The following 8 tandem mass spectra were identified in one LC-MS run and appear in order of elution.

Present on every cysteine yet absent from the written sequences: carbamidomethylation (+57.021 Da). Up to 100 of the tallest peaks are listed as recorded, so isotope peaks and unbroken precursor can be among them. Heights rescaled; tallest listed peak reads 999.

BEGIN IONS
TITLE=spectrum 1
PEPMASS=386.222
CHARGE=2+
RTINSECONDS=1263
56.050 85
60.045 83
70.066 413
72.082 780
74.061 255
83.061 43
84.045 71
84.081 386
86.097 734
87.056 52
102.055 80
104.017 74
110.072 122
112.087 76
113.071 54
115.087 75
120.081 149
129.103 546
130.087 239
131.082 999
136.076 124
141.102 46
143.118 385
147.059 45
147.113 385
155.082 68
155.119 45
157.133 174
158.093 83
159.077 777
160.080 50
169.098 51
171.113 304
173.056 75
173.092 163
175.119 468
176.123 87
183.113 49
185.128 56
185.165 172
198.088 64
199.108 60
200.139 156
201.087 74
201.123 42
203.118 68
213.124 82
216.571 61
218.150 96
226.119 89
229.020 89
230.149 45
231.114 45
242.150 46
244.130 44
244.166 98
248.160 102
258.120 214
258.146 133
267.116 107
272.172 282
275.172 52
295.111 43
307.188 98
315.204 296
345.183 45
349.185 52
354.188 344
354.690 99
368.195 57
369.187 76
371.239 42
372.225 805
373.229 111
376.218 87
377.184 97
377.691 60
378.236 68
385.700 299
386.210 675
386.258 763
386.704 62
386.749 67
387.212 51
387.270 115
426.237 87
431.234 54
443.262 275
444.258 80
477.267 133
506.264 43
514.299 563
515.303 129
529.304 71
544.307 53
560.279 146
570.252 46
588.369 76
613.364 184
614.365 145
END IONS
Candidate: SAVAAPGAK
Posterior probability: 99%
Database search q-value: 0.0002; Protein: CRAL-TRIO domain-containing protein (Esi_0188_0023, D7FPB8)
Matched peaks: 131.082 = a2, 372.225 = y4, 72.082 = imm. V, 159.077 = b2, 514.299 = y6, 129.103 = y1-H2O, 70.066 = imm. P, 84.081 = imm. K-NH3, 147.113 = y1, 443.262 = y5, 130.087 = y1-NH3, 613.364 = y7, 200.139 = y2-H2O, 614.365 = y7 M+1, 258.146 = b3, 515.303 = y6 M+1, 373.229 = y4 M+1, 307.188 = y7²⁺, 218.150 = y2, 226.119 = int APG, 426.237 = y5-NH3, 60.045 = a1, 275.172 = y3, 160.080 = b2 M+1, 242.150 = int AVA, 230.149 = a3, 201.123 = y2-NH3

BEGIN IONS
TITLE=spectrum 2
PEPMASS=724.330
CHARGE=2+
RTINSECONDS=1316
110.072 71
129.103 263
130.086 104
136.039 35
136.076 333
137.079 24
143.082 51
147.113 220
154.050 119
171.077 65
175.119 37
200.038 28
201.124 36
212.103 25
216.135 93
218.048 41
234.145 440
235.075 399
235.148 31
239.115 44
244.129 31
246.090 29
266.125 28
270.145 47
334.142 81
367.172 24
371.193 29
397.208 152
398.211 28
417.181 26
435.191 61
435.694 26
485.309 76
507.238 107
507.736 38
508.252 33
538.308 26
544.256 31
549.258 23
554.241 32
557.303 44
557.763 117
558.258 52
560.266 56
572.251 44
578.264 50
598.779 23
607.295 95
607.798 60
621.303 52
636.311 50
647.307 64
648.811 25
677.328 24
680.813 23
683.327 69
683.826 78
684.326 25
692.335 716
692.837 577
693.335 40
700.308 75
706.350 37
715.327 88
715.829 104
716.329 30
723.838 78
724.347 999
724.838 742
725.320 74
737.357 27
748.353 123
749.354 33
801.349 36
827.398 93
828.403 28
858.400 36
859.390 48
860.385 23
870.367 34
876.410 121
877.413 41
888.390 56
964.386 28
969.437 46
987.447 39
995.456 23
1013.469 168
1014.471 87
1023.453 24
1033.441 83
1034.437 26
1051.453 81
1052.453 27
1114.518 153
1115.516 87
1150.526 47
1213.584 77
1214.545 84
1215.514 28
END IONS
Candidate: SM[Oxidation]VTHQTSYYSK
Posterior probability: 99%
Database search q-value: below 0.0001; Protein: Glycolate Oxidase (GOX, D8LDI6)
Matched peaks: 692.335 = precursor-CH4SO²⁺, 692.837 = precursor-CH4SO²⁺ M+1, 234.145 = y2, 235.075 = b2, 136.076 = imm. Y, 129.103 = y1-H2O, 147.113 = y1, 1013.469 = y8, 1114.518 = y9, 397.208 = y3, 748.353 = y6, 876.410 = y7, 557.763 = y9²⁺, 507.238 = y8²⁺, 715.829 = precursor-H2O²⁺ M+1, 130.086 = y1-NH3, 607.295 = y10²⁺, 216.135 = y2-H2O, 715.327 = precursor-H2O²⁺, 1014.471 = y8 M+1, 1115.516 = y9 M+1, 1033.441 = b9-H2O, 334.142 = b3, 1051.453 = b9, 1213.584 = y10, 700.308 = b6, 110.072 = imm. H, 171.077 = b2-CH4SO, 647.307 = y5, 435.191 = b4, 607.798 = y10²⁺ M+1, 888.390 = b8, 560.266 = y4, 636.311 = b6-CH4SO, 859.390 = y7-NH3, 270.145 = b3-CH4SO, 572.251 = b5, 239.115 = int TH, 877.413 = y7 M+1, 693.335 = precursor-CH4SO²⁺ M+2, 987.447 = b9-CH4SO, 507.736 = y8²⁺ M+1, 201.124 = int VT, 801.349 = b7, 858.400 = y7-H2O, 508.252 = b5-CH4SO, 749.354 = y6 M+1, 554.241 = b5-H2O, 544.256 = a5, 235.148 = y2 M+1, 716.329 = precursor-H2O²⁺ M+2, 371.193 = b4-CH4SO, 266.125 = int HQ, 398.211 = y3 M+1, 1052.453 = b9 M+1, 737.357 = b7-CH4SO, 1034.437 = b9-H2O M+1, 417.181 = b4-H2O, 648.811 = y11-CH4SO²⁺, 367.172 = int THQ, 1023.453 = a9, 137.079 = imm. Y M+1, 995.456 = y8-H2O, 680.813 = y11²⁺, 598.779 = y10-NH3²⁺

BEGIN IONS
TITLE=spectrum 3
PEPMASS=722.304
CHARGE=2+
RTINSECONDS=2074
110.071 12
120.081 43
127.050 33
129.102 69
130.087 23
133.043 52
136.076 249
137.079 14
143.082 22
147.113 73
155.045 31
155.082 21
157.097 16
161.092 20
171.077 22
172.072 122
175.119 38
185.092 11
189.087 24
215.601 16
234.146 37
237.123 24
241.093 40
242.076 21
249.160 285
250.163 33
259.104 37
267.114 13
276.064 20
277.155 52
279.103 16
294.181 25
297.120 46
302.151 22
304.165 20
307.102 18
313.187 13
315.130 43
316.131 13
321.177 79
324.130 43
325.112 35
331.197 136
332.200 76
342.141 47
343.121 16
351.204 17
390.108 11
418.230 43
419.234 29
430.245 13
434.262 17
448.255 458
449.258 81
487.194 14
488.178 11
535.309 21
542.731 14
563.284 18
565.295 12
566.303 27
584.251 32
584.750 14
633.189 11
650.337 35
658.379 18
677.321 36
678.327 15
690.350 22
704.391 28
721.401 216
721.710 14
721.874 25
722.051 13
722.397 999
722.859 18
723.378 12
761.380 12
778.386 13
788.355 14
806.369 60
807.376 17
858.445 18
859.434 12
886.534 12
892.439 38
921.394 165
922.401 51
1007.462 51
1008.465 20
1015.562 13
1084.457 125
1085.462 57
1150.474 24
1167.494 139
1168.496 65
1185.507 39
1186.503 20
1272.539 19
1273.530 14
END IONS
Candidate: GNSTYDENDPGFK
Posterior probability: 99%
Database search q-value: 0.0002; Protein: Cation-transporting P-type ATPase N-terminal domain-containing protein (Esi_0016_0197, D7FLP6)
Matched peaks: 448.255 = y4, 136.076 = imm. Y, 921.394 = y8, 1167.494 = y10-H2O, 1084.457 = y9, 172.072 = b2, 449.258 = y4 M+1, 147.113 = y1, 129.102 = y1-H2O, 1168.496 = y10-H2O M+1, 806.369 = y7, 1085.462 = y9 M+1, 277.155 = y2-NH3, 922.401 = y8 M+1, 342.141 = b4-H2O, 120.081 = imm. F, 241.093 = b3-H2O, 1185.507 = y10, 259.104 = b3, 677.321 = y6, 584.251 = y10-H2O²⁺, 155.045 = b2-NH3, 294.181 = y2, 189.087 = int ST, 130.087 = y1-NH3, 171.077 = int ST-H2O, 302.151 = int PGF, 155.082 = int PG, 242.076 = b3-NH3, 1186.503 = y10 M+1, 161.092 = int ST-CO, 1272.539 = y11, 563.284 = y5, 351.204 = y3, 807.376 = y7 M+1, 343.121 = b4-NH3, 678.327 = y6 M+1, 542.731 = y9²⁺, 788.355 = y7-H2O, 584.750 = y10-H2O²⁺ M+1, 137.079 = imm. Y M+1, 430.245 = y4-H2O
Apparently also in the isolation window: YICDNQDTISSK, charge 2, m/z 722.32; its peaks: 234.146 = y2, 321.177 = y3, 434.262 = y4, 535.309 = y5, 650.337 = y6, 892.439 = y8, 1007.462 = y9

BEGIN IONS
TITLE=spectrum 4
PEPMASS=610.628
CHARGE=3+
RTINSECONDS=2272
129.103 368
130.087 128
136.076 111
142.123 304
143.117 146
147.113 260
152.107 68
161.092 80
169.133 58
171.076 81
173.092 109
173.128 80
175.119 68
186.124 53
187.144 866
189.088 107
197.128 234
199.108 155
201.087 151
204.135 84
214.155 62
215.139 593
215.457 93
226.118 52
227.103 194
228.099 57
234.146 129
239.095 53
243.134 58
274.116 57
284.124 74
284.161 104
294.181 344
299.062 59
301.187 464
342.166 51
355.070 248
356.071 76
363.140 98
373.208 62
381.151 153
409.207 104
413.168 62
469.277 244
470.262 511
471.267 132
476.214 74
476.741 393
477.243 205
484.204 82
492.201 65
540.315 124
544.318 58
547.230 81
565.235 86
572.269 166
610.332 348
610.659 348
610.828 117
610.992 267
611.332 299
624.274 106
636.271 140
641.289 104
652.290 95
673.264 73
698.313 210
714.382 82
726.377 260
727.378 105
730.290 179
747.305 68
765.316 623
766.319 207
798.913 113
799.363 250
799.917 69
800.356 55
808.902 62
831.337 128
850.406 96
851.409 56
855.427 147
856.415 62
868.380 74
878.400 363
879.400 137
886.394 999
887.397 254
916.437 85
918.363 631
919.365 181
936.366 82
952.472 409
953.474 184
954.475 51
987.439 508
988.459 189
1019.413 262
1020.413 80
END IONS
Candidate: HDQPSAELPEGEAPAPGK
Posterior probability: 99%
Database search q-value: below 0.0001; Protein: Similar to AHNAK nucleoprotein (Esi_0000_0320, D8LB94)
Matched peaks: 765.316 = b7, 301.187 = y3, 952.472 = y10, 476.741 = y10²⁺, 129.103 = y1-H2O, 878.400 = b8, 147.113 = y1, 726.377 = y8, 469.277 = y5, 766.319 = b7 M+1, 477.243 = y10²⁺ M+1, 953.474 = y10 M+1, 381.151 = b3, 855.427 = y9, 636.271 = b6, 879.400 = b8 M+1, 130.087 = y1-NH3, 540.315 = y6, 727.378 = y8 M+1, 284.161 = y3-NH3, 363.140 = b3-H2O, 850.406 = a8, 565.235 = b5, 204.135 = y2, 484.204 = int PEGEA, 547.230 = b5-H2O, 284.124 = int PEG, 747.305 = b7-H2O, 413.168 = int PEGE, 274.116 = b5-H2O²⁺, 851.409 = a8 M+1, 186.124 = y2-H2O, 226.118 = int APG, 954.475 = y10 M+2

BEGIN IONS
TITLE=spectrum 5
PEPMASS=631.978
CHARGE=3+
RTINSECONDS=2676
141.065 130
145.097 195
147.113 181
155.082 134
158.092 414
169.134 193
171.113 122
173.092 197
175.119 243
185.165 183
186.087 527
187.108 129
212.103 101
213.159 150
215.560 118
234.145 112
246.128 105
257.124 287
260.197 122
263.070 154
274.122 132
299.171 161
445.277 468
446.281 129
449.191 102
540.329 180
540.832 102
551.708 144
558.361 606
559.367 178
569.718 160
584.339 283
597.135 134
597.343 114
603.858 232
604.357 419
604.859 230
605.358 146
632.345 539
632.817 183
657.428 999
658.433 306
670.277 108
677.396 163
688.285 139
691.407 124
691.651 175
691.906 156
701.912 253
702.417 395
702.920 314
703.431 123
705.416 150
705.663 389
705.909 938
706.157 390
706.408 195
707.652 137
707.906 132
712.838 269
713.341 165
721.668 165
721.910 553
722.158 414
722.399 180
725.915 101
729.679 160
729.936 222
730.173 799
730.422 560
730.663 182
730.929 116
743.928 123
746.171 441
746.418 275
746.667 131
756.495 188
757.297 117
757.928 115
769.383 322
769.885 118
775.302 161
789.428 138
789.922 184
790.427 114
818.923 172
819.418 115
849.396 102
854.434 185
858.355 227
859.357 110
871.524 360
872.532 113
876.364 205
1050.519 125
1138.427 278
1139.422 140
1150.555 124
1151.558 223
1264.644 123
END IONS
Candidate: EERESGSTM[Oxidation]DVVIGQLK
Posterior probability: 99%
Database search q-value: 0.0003; Protein: glyceraldehyde-3-phosphate dehydrogenase (phosphorylating) (TPI/GAP, D7FP79)
Matched peaks: 657.428 = y6, 558.361 = y5, 445.277 = y4, 871.524 = y8, 658.433 = y6 M+1, 1138.427 = b10, 858.355 = b8-H2O, 876.364 = b8, 756.495 = y7, 147.113 = y1, 559.367 = y5 M+1, 569.718 = b10²⁺, 1139.422 = b10 M+1, 688.285 = b6, 446.281 = y4 M+1, 260.197 = y2, 872.532 = y8 M+1, 859.357 = b8-H2O M+1, 670.277 = b6-H2O

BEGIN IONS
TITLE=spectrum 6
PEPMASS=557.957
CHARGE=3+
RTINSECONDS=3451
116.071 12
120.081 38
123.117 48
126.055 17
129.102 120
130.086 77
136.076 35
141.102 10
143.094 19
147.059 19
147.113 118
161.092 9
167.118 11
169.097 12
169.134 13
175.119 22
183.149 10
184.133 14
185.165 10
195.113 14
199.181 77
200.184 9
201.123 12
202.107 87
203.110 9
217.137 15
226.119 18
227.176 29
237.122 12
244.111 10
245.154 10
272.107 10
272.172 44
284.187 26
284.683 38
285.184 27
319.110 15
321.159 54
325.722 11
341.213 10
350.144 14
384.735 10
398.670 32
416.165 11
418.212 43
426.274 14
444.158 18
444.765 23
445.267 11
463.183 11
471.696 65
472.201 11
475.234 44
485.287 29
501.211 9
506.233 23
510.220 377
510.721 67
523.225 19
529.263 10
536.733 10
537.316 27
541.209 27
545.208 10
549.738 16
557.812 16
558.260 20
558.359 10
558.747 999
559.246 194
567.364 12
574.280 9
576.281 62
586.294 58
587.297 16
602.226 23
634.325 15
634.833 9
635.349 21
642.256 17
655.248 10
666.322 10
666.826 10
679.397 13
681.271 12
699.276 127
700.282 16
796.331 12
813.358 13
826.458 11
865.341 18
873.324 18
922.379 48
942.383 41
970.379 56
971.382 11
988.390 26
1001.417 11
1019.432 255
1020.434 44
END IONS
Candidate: LINPQLM[Oxidation]M[Oxidation]LGQEPR
Posterior probability: 90%
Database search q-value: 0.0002; Protein: 26S proteasome regulatory subunit (Esi_0253_0009, D7FTN9)
Matched peaks: 199.181 = a2, 586.294 = y5, 272.172 = y2, 227.176 = b2, 175.119 = y1, 587.297 = y5 M+1, 634.325 = y11-CH4SO²⁺, 826.458 = b7, 529.263 = y4, 341.213 = b3, 666.322 = y11²⁺, 666.826 = y11²⁺ M+1, 200.184 = a2 M+1

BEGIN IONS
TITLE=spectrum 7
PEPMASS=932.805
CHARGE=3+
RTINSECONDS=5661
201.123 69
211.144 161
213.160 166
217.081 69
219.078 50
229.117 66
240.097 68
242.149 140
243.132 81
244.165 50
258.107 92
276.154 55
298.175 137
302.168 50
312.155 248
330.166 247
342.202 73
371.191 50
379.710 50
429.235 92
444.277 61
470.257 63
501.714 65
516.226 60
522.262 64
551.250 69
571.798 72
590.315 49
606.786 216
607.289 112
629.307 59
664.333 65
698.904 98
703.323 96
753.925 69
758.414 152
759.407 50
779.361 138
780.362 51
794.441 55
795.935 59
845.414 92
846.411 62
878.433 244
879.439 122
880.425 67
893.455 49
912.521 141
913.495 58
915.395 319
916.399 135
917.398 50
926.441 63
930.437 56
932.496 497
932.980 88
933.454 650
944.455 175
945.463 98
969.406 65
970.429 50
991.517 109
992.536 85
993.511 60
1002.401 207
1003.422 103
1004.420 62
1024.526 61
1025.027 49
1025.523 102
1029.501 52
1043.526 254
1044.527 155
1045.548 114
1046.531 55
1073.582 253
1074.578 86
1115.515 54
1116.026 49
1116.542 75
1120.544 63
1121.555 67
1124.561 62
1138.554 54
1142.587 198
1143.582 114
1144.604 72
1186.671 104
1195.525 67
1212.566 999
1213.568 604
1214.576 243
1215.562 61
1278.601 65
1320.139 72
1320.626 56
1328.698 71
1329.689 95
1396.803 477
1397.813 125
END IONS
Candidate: LADSELSEVVVLDTIPLSPDCANNPK
Posterior probability: 90%
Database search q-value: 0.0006; Protein: ribose-phosphate diphosphokinase (Esi_0252_0005, D7FTL1)
Matched peaks: 1212.566 = y11, 1213.568 = y11 M+1, 915.395 = y8, 1043.526 = b10, 312.155 = int SEL-H2O, 330.166 = int SEL, 1214.576 = y11 M+2, 606.786 = y11²⁺, 1142.587 = b11, 944.455 = b9, 1044.527 = b10 M+1, 298.175 = int PLS, 916.399 = y8 M+1, 1143.582 = b11 M+1, 607.289 = y11²⁺ M+1, 1025.523 = b10-H2O, 945.463 = b9 M+1, 703.323 = y6, 429.235 = int LSEV, 1195.525 = y11-NH3, 501.714 = y9²⁺, 926.441 = b9-H2O, 1124.561 = b11-H2O, 516.226 = b5, 629.307 = b6, 1115.515 = y10, 917.398 = y8 M+2, 244.165 = y2
Apparently also in the isolation window: VLEQPLIADDITQLIGK, charge 2, m/z 933.53; its peaks: 213.160 = b2, 342.202 = b3, 470.257 = b4, 1073.582 = y10, 1186.671 = y11, 1396.803 = y13

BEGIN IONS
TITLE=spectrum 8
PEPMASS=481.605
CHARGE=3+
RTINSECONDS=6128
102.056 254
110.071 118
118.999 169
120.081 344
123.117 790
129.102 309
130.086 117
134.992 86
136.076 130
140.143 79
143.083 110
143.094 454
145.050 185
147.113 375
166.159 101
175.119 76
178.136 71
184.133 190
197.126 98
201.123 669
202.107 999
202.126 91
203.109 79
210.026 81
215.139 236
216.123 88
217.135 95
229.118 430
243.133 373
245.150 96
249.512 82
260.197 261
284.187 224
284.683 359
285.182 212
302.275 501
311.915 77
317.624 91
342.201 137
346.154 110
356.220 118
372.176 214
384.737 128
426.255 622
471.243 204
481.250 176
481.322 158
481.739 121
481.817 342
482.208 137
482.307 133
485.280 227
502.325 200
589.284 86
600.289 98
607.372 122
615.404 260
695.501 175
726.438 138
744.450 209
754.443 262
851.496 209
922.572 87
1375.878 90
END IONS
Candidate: DILEEVEIEIIK
Posterior probability: 99%
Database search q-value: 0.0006; Protein: V-type proton ATPase subunit (Esi_0000_0121, D8LAZ9)
Matched peaks: 201.123 = a2, 229.118 = b2, 147.113 = y1, 129.102 = y1-H2O, 260.197 = y2, 615.404 = y5, 102.056 = imm. E, 372.176 = int LEE, 744.450 = y6, 471.243 = b4, 502.325 = y4, 726.438 = y6-H2O, 342.201 = b3, 356.220 = int ILE, 130.086 = y1-NH3, 600.289 = b5, 202.126 = a2 M+1

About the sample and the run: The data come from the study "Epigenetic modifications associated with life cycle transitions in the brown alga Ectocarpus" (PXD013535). Taxon: Ectocarpus siliculosus. Cleavage enzyme: trypsin. Tandem mass spectra were obtained on Q Exactive HF-X by means of HCD fragmentation.